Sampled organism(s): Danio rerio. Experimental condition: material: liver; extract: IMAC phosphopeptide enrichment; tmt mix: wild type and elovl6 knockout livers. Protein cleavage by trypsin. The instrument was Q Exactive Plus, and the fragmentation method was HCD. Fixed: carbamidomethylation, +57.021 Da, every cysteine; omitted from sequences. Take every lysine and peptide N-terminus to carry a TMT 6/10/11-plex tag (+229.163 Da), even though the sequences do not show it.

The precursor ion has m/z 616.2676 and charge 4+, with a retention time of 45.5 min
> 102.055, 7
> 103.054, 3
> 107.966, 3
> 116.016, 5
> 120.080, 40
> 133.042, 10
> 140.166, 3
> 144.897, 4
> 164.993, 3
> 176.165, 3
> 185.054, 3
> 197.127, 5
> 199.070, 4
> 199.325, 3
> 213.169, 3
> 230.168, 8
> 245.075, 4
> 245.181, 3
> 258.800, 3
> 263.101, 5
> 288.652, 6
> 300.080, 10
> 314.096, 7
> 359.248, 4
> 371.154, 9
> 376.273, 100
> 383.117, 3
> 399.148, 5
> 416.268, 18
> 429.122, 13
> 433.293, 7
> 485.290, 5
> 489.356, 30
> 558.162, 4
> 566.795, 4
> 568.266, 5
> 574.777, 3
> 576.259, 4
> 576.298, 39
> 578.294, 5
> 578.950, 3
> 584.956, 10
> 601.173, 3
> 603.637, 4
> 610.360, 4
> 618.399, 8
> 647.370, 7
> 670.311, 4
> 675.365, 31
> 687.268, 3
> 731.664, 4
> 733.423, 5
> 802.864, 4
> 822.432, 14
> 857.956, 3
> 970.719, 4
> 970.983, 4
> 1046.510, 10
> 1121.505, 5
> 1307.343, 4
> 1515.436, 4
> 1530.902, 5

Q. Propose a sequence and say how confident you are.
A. SVCVFDS[Phospho]DVDS[Phospho]EDEIK (confidence 99%)

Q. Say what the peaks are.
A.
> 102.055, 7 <immonium E>
> 103.054, 3 <none>
> 107.966, 3 <none>
> 116.016, 5 <none>
> 120.080, 40 <immonium F>
> 133.042, 10 <immonium C(cam)>
> 140.166, 3 <none>
> 144.897, 4 <none>
> 164.993, 3 <none>
> 176.165, 3 <none>
> 185.054, 3 <none>
> 197.127, 5 <none>
> 199.070, 4 <none>
> 199.325, 3 <none>
> 213.169, 3 <none>
> 230.168, 8 <cleaved tag>
> 245.075, 4 <internal ED>
> 245.181, 3 <y2(2+)>
> 258.800, 3 <none>
> 263.101, 5 <internal FD>
> 288.652, 6 <none>
> 300.080, 10 <none>
> 314.096, 7 <none>
> 359.248, 4 <y1-NH3>
> 371.154, 9 <none>
> 376.273, 100 <y1>
> 383.117, 3 <none>
> 399.148, 5 <none>
> 416.268, 18 <b2>
> 429.122, 13 <none>
> 433.293, 7 <none>
> 485.290, 5 <none>
> 489.356, 30 <y2>
> 558.162, 4 <none>
> 566.795, 4 <none>
> 568.266, 5 <none>
> 574.777, 3 <none>
> 576.259, 4 <none>
> 576.298, 39 <b3>
> 578.294, 5 <none>
> 578.950, 3 <none>
> 584.956, 10 <none>
> 601.173, 3 <none>
> 603.637, 4 <none>
> 610.360, 4 <none>
> 618.399, 8 <y3>
> 647.370, 7 <a4>
> 670.311, 4 <none>
> 675.365, 31 <b4>
> 687.268, 3 <none>
> 731.664, 4 <none>
> 733.423, 5 <y4>
> 802.864, 4 <none>
> 822.432, 14 <b5>
> 857.956, 3 <none>
> 970.719, 4 <none>
> 970.983, 4 <none>
> 1046.510, 10 <y7-H3PO4>
> 1121.505, 5 <b8-H3PO4>
> 1307.343, 4 <none>
> 1515.436, 4 <none>
> 1530.902, 5 <none>

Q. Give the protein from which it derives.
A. Nucleolar protein 8 (nol8, A0A8M2BLC0), residues 259 to 274.